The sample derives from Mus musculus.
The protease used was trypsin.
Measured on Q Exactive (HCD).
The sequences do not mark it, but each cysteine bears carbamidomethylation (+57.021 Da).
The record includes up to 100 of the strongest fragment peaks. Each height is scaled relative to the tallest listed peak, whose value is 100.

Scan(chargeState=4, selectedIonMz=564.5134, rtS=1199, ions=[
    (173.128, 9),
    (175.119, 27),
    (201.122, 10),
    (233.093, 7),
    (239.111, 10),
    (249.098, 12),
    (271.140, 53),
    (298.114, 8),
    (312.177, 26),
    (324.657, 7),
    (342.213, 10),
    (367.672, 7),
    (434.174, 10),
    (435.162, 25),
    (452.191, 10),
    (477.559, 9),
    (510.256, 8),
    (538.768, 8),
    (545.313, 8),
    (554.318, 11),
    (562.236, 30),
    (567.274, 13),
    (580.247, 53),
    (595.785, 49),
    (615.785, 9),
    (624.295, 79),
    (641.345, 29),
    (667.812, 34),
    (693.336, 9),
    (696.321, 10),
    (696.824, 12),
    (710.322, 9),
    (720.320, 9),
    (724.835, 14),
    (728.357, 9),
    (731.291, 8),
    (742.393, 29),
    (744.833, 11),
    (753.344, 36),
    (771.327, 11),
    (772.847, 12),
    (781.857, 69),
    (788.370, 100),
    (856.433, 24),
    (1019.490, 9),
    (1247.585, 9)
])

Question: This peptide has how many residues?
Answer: A total of 22 residues.

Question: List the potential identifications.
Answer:
1. QHGEQLGGGGSGGGGYNTSK[+114.0429]HR - 99%

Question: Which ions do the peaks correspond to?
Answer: 175.12 = y1, 249.10 = b2-NH3, 312.18 = y2, 434.17 = b4-H2O, 435.16 = b4-NH3, 452.19 = b4, 510.26 = y7²⁺, 538.77 = y8²⁺, 554.32 = y3, 562.24 = b5-H2O, 567.27 = y9²⁺, 580.25 = b5, 595.79 = y10²⁺, 615.79 = y11-NH3²⁺, 624.30 = y11²⁺, 641.35 = y4, 667.81 = y12²⁺, 693.34 = b6, 696.32 = y13²⁺, 696.82 = y13²⁺ M+1, 724.84 = y14²⁺, 742.39 = y5, 744.83 = y15-NH3²⁺, 753.34 = y15²⁺, 772.85 = y16-H2O²⁺, 781.86 = y16²⁺, 856.43 = y6, 1019.49 = y7, 1247.59 = y11

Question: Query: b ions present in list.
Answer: b4, b5 and b6.

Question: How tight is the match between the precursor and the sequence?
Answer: m/z calculated: 564.5129. Resulting error: +0.9 ppm.

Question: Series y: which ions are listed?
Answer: y1, y2, y3, y4, y5, y6, y7, y8, y9, y10, y11, y12, y13, y14, y15 and y16.

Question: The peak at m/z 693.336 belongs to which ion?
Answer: The signal at m/z 693.336 corresponds to b6, namely the first 6 residues (QHGEQL), charge 1+.